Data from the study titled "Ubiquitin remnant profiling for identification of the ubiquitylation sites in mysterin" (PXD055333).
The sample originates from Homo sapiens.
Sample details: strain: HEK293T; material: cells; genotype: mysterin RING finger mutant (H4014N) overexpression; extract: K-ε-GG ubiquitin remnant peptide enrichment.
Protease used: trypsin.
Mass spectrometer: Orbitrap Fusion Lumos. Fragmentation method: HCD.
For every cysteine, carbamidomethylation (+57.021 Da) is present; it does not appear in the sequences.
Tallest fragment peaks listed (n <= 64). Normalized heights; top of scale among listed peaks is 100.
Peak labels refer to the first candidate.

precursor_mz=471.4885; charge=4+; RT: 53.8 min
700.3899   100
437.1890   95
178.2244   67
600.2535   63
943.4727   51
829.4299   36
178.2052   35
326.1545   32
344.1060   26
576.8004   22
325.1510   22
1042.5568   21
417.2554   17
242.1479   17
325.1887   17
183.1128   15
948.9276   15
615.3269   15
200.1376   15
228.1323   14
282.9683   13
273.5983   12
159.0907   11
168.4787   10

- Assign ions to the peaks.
  y2 at 417.26, y4 at 700.39, y5 at 829.43, y6 at 943.47, b4 at 437.19, b5 at 600.25, y8-H2O^2 at 576.80, internal QV-CO at 200.14, internal QV at 228.13, internal IQ at 242.15, W immonium at 159.09

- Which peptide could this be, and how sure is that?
  HGNQYIQVNEPWK(gg)R
Posterior probability: 99%

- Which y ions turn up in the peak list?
  y2, y4, y5 and y6.

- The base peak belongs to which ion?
  m/z 700.3899 is identified as y4, representing the last 4 residues (PWKR), charge 1+.